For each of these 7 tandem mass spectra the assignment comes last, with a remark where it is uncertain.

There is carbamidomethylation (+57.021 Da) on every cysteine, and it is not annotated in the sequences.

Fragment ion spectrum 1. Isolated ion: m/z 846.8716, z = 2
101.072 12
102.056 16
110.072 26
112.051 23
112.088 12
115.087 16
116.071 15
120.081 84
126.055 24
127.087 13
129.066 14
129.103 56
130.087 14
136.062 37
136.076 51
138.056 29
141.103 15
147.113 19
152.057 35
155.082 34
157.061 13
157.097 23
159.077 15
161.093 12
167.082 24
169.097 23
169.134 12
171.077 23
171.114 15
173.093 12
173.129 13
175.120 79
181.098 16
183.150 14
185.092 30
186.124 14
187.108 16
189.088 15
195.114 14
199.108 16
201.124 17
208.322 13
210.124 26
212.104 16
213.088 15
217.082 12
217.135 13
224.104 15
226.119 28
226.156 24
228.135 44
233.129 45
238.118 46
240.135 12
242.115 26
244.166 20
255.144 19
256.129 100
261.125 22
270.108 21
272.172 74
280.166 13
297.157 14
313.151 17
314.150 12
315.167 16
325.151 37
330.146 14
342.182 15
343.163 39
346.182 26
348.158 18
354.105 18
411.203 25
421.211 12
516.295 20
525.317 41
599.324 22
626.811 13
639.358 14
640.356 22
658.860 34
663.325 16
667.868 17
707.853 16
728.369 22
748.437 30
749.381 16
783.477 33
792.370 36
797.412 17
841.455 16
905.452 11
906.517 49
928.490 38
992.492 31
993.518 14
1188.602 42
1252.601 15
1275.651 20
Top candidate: SS(ph)VSPYSLEM(ox)GLGNR, probability 45%; alternatively S(ph)SVSPYSLEM(ox)GLGNR, probability 30%; alternatively SSVS(ph)PYSLEM(ox)GLGNR, probability 25%
Source protein: UPF0016 domain-containing protein (NCU01990, Q7SFP1)
Fragment matches (first sequence): 175.120 (y1+), 346.182 (y3+), 516.295 (y5+), 663.325 (y6+), 792.370 (y7+), 905.452 (y8+), 992.492 (y9+), 1252.601 (y11+), 626.811 (y11++), 354.105 (b3+), 599.324 (y6-CH4SO+), 728.369 (y7-CH4SO+), 841.455 (y8-CH4SO+), 928.490 (y9-CH4SO+), 1188.602 (y11-CH4SO+), 157.061 (b2-H3PO4+), 256.129 (b3-H3PO4+), 343.163 (b4-H3PO4+), 102.056 (imm E), 112.088 (imm R-NH3), 136.076 (imm Y)

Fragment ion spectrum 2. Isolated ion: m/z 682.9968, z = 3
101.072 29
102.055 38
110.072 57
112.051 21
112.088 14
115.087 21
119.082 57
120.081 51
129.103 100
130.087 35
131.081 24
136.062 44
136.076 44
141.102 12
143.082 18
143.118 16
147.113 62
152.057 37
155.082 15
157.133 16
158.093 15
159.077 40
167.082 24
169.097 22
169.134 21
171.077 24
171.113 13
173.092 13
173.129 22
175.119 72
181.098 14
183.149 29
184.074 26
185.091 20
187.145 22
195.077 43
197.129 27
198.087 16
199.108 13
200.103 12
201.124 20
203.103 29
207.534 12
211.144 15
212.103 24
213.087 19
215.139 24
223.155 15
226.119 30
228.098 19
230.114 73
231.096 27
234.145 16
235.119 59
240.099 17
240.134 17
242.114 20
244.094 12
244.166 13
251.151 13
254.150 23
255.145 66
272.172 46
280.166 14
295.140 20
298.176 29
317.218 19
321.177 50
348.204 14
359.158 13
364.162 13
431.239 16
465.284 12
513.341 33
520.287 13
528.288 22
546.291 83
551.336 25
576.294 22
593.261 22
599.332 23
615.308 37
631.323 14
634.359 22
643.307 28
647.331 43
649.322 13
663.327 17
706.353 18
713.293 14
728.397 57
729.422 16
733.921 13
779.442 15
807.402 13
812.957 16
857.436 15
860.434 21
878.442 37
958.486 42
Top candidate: TQEPHITAITELS(ph)PQSSK, probability 99%
Mods: phosphorylation on S13 | Chemical formula: C84H140N23O34P | Explained intensity: 33% | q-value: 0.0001 | Source protein: ADP-ribose pyrophosphatase (NCU08568, Q7SB27)
Fragment matches: 147.113 (y1+), 234.145 (y2+), 321.177 (y3+), 546.291 (y5+), 713.293 (y6+), 230.114 (b2+), 359.158 (b3+), 706.353 (b6+), 807.402 (b7+), 878.442 (b8+), 129.103 (y1-H2O+), 130.087 (y1-NH3+), 615.308 (y6-H3PO4+), 728.397 (y7-H3PO4+), 857.436 (y8-H3PO4+), 958.486 (y9-H3PO4+), 212.103 (b2-H2O+), 213.087 (b2-NH3+), 860.434 (b8-H2O+), 348.204 (internal-PHI), 364.162 (internal-EPH), 520.287 (internal-PHITA), 101.072 (imm Q), 102.055 (imm E), 110.072 (imm H)

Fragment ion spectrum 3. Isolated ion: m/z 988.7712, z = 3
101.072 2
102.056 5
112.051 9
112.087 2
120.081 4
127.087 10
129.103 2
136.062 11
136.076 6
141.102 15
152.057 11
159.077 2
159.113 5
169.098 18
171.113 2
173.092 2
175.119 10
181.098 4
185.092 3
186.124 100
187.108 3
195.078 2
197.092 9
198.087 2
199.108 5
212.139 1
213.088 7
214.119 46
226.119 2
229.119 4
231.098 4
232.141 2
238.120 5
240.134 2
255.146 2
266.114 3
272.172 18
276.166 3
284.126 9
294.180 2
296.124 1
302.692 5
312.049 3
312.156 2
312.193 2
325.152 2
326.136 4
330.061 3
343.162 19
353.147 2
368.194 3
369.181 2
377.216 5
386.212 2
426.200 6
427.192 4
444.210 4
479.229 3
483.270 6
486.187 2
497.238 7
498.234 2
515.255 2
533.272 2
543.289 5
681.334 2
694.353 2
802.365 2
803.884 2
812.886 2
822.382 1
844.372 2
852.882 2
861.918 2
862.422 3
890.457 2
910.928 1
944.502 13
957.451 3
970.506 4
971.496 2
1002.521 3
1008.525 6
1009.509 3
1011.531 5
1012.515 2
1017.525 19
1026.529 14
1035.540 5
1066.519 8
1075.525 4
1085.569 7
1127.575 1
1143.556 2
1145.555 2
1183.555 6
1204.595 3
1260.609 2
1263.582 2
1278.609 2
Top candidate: NVETASDPTIVQQGSSS(ph)PELGRS(ph)STTR, probability 35%; alternatively NVETASDPTIVQQGSSS(ph)PELGRSS(ph)TTR, probability 35%
Fragment matches (first sequence): 175.119 (y1+), 276.166 (y2+), 377.216 (y3+), 844.372 (y7+), 957.451 (y8+), 479.229 (y8++), 1183.555 (y10+), 214.119 (b2+), 343.162 (b3+), 444.210 (b4+), 515.255 (b5+), 1127.575 (b11+), 533.272 (y5-H3PO4+), 1085.569 (y10-H3PO4+), 543.289 (y10-H3PO4++), 1075.525 (y20-H3PO4++), 197.092 (b2-NH3+), 325.152 (b3-H2O+), 326.136 (b3-NH3+), 426.200 (b4-H2O+), 497.238 (b5-H2O+), 186.124 (a2+), 159.077 (internal-AS), 171.113 (internal-LG), 173.092 (internal-TA), 181.098 (internal-PT-H2O), 185.092 (internal-DP-CO), 199.108 (internal-PT), 213.088 (internal-DP), 229.119 (internal-VE), 231.098 (internal-ET), 294.180 (internal-PTI-H2O), 312.193 (internal-PTI), 101.072 (imm Q), 102.056 (imm E), 112.087 (imm R-NH3)

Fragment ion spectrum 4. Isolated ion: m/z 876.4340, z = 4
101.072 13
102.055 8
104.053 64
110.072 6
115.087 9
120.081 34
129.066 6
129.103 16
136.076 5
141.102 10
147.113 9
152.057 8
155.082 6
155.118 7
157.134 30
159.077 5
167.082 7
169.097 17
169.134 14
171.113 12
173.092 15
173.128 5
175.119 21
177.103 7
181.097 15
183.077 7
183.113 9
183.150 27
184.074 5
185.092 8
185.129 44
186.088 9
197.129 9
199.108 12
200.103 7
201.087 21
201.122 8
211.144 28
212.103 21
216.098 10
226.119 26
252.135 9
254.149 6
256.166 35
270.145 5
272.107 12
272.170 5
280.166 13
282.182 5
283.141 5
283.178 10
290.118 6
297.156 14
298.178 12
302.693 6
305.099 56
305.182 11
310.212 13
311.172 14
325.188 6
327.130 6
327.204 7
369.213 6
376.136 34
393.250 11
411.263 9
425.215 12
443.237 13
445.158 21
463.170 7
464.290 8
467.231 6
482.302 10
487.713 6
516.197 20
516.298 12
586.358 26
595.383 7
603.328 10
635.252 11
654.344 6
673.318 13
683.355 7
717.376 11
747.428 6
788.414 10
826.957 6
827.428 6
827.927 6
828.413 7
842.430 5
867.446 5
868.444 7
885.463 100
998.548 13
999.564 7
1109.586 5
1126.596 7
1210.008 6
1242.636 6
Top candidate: (ac)-MMASATPIVTALPQAQSTVS(ph)PTAQLPANSPIMR, probability 45%; alternatively (ac)-MMASATPIVT(ph)ALPQAQSTVSPTAQLPANSPIMR, probability 15%; alternatively (ac)-MMASATPIVTALPQAQS(ph)TVSPTAQLPANSPIMR, probability 15%; alternatively (ac)-MMASATPIVTALPQAQST(ph)VSPTAQLPANSPIMR, probability 10%
Fragment matches (first sequence): 175.119 (y1+), 516.298 (y4+), 603.328 (y5+), 717.376 (y6+), 788.414 (y7+), 885.463 (y8+), 443.237 (y8++), 998.548 (y9+), 1126.596 (y10+), 305.099 (b2+), 376.136 (b3+), 463.170 (b4+), 635.252 (b6+), 867.446 (y8-H2O+), 868.444 (y8-NH3+), 1109.586 (y10-NH3+), 445.158 (b4-H2O+), 516.197 (b5-H2O+), 252.135 (internal-ATP-H2O), 270.145 (internal-ATP), 272.107 (internal-MAS-H2O), 280.166 (internal-SPI-H2O), 282.182 (internal-ALP), 283.141 (internal-PAN), 290.118 (internal-MAS), 297.156 (internal-PQA), 298.178 (internal-SPI), 310.212 (internal-PIV), 411.263 (internal-TPIV), 425.215 (internal-PQAQ), 482.302 (internal-PIVTA), 595.383 (internal-PIVTAL), 101.072 (imm Q), 104.053 (imm M)

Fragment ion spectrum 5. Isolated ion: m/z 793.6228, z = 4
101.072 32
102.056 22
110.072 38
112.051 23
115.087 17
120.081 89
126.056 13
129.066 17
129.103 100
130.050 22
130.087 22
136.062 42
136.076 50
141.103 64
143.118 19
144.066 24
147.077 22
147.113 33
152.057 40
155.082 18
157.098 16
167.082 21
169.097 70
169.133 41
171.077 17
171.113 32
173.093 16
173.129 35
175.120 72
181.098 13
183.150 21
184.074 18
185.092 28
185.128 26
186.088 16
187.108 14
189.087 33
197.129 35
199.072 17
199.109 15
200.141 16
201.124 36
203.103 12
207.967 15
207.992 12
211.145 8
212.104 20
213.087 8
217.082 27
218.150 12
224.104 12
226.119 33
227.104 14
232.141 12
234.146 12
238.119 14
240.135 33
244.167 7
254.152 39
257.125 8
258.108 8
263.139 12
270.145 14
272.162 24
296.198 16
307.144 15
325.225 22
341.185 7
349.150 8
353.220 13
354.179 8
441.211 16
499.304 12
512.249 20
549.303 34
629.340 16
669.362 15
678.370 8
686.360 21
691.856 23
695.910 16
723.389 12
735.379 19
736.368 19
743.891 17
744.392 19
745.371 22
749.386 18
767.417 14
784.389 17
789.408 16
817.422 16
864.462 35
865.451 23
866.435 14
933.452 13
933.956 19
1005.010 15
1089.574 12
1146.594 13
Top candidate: DTPAAGFS(ph)PRPQGLKS(ph)PSAGPGAPFAPYAAK, probability 60%; alternatively DTPAAGFS(ph)PRPQGLKSPS(ph)AGPGAPFAPYAAK, probability 15%; alternatively DT(ph)PAAGFSPRPQGLKS(ph)PSAGPGAPFAPYAAK, probability 5%
Source protein: mRNA 3'-end-processing protein rna-14 (rna-14, Q7S1Y0)
Fragment matches (first sequence): 147.113 (y1+), 218.150 (y2+), 549.303 (y5+), 864.462 (y8+), 1089.574 (y11+), 1146.594 (y12+), 933.956 (y19++), 217.082 (b2+), 129.103 (y1-H2O+), 130.087 (y1-NH3+), 200.141 (y2-H2O+), 201.124 (y2-NH3+), 272.162 (y3-NH3+), 199.072 (b2-H2O+), 189.087 (a2+), 212.104 (internal-GPG), 226.119 (internal-AGP), 240.135 (internal-PAA), 270.145 (internal-TPA), 341.185 (internal-TPAA), 101.072 (imm Q), 120.081 (imm F), 136.076 (imm Y)

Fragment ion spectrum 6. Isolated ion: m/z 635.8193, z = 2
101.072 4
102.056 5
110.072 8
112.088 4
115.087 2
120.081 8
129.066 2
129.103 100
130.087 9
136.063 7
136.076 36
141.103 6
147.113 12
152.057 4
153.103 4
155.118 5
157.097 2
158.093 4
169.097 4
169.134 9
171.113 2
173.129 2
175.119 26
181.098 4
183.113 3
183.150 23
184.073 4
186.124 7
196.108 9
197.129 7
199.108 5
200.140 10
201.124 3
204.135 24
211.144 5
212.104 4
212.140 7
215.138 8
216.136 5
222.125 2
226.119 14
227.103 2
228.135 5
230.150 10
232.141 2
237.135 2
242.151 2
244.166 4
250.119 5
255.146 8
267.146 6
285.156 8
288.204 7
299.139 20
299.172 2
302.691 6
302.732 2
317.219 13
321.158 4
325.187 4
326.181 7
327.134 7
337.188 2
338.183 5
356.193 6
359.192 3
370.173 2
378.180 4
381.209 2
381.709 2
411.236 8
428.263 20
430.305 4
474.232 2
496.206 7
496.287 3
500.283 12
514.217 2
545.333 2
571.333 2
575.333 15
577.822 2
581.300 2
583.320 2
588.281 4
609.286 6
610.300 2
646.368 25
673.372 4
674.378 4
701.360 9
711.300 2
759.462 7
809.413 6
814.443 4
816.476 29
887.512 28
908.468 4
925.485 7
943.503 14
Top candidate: TKS(ph)SLEDILGK, probability 75%; alternatively TKSS(ph)LEDILGK, probability 20%
Source protein: Spindle pole body-associated protein cut12 domain-containing protein (NCU01186, Q1K850)
Fragment matches (first sequence): 147.113 (y1+), 204.135 (y2+), 317.219 (y3+), 430.305 (y4+), 545.333 (y5+), 674.378 (y6+), 230.150 (b2+), 299.139 (b5++), 129.103 (y1-H2O+), 130.087 (y1-NH3+), 186.124 (y2-H2O+), 943.503 (y9-H3PO4+), 212.140 (b2-H2O+), 299.172 (b3-H3PO4+), 102.056 (imm E)

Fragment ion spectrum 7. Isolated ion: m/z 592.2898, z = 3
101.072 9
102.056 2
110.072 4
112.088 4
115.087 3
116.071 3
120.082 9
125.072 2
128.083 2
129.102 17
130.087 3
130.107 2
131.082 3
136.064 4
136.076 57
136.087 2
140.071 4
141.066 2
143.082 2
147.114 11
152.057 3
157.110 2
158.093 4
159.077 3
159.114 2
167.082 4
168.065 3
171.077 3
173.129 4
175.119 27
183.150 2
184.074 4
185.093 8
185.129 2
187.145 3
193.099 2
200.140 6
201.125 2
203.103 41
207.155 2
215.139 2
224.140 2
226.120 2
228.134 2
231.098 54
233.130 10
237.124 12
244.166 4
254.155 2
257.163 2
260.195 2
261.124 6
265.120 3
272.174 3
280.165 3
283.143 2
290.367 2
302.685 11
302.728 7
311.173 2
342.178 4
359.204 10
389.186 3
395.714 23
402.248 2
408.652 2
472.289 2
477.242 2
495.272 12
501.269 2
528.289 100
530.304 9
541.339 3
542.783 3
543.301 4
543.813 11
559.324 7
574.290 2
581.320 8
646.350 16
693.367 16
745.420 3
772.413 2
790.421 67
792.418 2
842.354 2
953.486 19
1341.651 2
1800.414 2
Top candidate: NRLSQY(ph)STVSSIPSR, probability 65%; alternatively NRLS(ph)QYSTVSSIPSR, probability 30%
Source protein: SH3 domain-containing protein (NCU03113, Q7SFY1)
Fragment matches (first sequence): 175.119 (y1+), 359.204 (y3+), 472.289 (y4+), 559.324 (y5+), 280.165 (y5++), 646.350 (y6+), 745.420 (y7+), 842.354 (b6+), 157.110 (y1-H2O+), 158.093 (y1-NH3+), 342.178 (y3-NH3+), 228.134 (y4-NH3++), 581.320 (b5-H2O+), 101.072 (imm Q), 112.088 (imm R-NH3), 136.076 (imm Y)

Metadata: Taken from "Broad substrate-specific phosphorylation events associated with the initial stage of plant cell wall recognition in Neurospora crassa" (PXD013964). The analysed material came from Neurospora crassa. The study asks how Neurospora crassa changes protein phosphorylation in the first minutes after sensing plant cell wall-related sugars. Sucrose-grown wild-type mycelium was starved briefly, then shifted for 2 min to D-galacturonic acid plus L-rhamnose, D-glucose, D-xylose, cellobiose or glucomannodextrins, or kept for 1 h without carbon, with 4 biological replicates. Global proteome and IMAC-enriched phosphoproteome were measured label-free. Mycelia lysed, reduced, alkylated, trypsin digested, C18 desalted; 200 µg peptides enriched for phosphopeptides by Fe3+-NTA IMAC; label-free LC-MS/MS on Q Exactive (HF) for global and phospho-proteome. Proteins were proteolysed with trypsin.